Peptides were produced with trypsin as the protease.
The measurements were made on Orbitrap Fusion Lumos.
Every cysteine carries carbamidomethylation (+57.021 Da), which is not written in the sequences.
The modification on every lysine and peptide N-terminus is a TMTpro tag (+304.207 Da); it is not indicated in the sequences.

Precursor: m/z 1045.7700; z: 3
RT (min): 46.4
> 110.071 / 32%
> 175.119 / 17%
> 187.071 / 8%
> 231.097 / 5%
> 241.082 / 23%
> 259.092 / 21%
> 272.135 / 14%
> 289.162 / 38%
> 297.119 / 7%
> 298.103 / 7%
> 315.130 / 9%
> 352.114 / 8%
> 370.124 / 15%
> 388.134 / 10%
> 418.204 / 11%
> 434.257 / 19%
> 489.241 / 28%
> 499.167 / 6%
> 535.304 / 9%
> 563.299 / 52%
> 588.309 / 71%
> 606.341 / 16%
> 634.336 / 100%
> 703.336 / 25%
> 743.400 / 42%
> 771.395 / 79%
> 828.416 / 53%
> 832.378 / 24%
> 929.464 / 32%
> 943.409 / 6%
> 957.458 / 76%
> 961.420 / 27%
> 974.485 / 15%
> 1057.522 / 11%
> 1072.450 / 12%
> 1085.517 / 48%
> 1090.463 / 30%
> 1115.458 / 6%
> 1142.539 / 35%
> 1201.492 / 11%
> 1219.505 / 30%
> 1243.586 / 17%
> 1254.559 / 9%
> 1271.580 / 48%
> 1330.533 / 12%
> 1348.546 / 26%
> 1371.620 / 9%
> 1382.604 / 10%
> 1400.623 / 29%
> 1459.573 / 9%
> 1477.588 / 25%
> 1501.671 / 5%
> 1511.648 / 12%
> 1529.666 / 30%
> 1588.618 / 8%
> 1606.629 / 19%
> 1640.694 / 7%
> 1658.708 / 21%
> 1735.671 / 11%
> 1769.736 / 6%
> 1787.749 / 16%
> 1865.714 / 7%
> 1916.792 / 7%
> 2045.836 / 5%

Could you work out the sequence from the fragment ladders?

A neutral mass of 3134.288 Da follows from the precursor at m/z 1045.7700 with charge 3+.

y ladder, read from the C-terminal end, beginning with water plus a proton (19.018):
y1 175.119: +156.101 = R
y2 289.162: +114.043 = N
y3 418.204: +129.042 = E
y4 489.241: +71.037 = A
y5 588.309: +99.068 = V
y6 703.336: +115.027 = D
y7 832.378: +129.042 = E
y8 961.420: +129.042 = E
y9 1090.463: +129.043 = E
y10 1219.505: +129.042 = E
y11 1348.546: +129.041 = E
y12 1477.588: +129.042 = E
y13 1606.629: +129.041 = E
y14 1735.671: +129.042 = E
Delta mass, final y ion to intact peptide (MH+): 1399.62 = an unread stretch

b ions read from the N-terminal end; the starting point is a proton (1.007):
b1 434.257: +433.250 = E with the terminal +304.21
b2 563.299: +129.042 = E
b3 634.336: +71.037 = A
b4 771.395: +137.059 = H
b5 828.416: +57.021 = G
b6 957.458: +129.042 = E
b7 1085.517: +128.059 = Q
b8 1142.539: +57.022 = G
b9 1271.580: +129.041 = E
b10 1400.623: +129.043 = E
b11 1529.666: +129.043 = E
b12 1658.708: +129.042 = E
b13 1787.749: +129.041 = E
b14 1916.792: +129.043 = E
b15 2045.836: +129.044 = E

The matching peptide is EEAHGEQGEEEEEEEEEEDVAENR; 3134.288 Da is its calculated mass.

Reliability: 99%
Fragment assignments: immonium H at 110.071, y1 at 175.119, internal GE at 187.071, internal EE-CO at 231.097, internal EE-H2O at 241.082, internal EE at 259.092, y2-NH3 at 272.135, y2 at 289.162, internal GEQ-H2O at 297.119, internal GEQ at 315.130, internal EEE-H2O at 370.124, internal EEE at 388.134, y3 at 418.204, b1 at 434.257, y4 at 489.241, a2 at 535.304, b2 at 563.299, y5 at 588.309, a3 at 606.341, b3 at 634.336, y6 at 703.336, a4 at 743.400, b4 at 771.395, b5 at 828.416, y7 at 832.378, a6 at 929.464, y8-H2O at 943.409, b6 at 957.458, y8 at 961.420, a7 at 1057.522, y9-H2O at 1072.450, b7 at 1085.517, y9 at 1090.463, b8 at 1142.539, y10-H2O at 1201.492, y10 at 1219.505, a9 at 1243.586, b9-NH3 at 1254.559, b9 at 1271.580, y11-H2O at 1330.533, y11 at 1348.546, b10-H2O at 1382.604, b10 at 1400.623, y12-H2O at 1459.573, y12 at 1477.588, a11 at 1501.671, b11-H2O at 1511.648, b11 at 1529.666, y13-H2O at 1588.618, y13 at 1606.629, b12-H2O at 1640.694, b12 at 1658.708, y14 at 1735.671, b13-H2O at 1769.736, b13 at 1787.749, b14 at 1916.792, b15 at 2045.836